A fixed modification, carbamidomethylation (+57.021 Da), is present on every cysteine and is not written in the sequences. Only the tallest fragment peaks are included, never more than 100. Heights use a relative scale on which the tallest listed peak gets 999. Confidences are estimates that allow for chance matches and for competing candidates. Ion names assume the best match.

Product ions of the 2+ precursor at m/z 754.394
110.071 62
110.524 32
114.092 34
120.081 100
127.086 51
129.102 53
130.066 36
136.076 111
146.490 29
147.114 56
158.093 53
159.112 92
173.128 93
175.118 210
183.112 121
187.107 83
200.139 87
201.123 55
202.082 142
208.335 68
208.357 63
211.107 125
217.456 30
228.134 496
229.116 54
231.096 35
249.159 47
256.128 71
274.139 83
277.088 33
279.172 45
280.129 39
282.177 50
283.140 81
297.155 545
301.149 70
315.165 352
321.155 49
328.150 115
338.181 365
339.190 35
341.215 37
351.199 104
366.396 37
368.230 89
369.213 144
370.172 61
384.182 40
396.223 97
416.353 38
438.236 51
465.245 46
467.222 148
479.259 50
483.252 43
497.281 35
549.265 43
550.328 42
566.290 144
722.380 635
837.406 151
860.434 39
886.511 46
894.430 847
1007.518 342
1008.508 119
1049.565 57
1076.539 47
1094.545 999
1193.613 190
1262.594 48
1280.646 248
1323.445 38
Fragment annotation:
y1 175.118
y2 338.181
y3 467.222
y4 566.290
y6 722.380
y7 837.406
y8 894.430
y9 1007.518
y10 1094.545
y11 1193.613
y12 1280.646
b2 228.134
b3 315.165
y1-NH3 158.093
y2-NH3 321.155
y4-NH3 549.265
y10-H2O 1076.539
b2-NH3 211.107
b3-H2O 297.155
b4-H2O 396.223
b5-H2O 483.252
a2 200.139
int. SV-CO 159.112
int. SL-CO 173.128
int. SL-H2O 183.112
int. SV 187.107
int. SL 201.123
int. NS 202.082
int. VE 229.116
int. SVS-H2O 256.128
int. SVS 274.139
int. NSV-H2O 283.140
int. NSV 301.149
Imm-Y 136.076
First choice: LNSVSLGN[Deamidated]GVVEYR
Chance of being right: 0.99
Could also be: n/a
Modifications: deamidation on N8 | Theoretical neutral mass: 1506.7678 Da | Explained intensity: 77% | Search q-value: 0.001 | Neutral mass: 1506.773 Da

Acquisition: The proteins underwent trypsin digestion. Data were collected with HCD fragmentation on Q Exactive.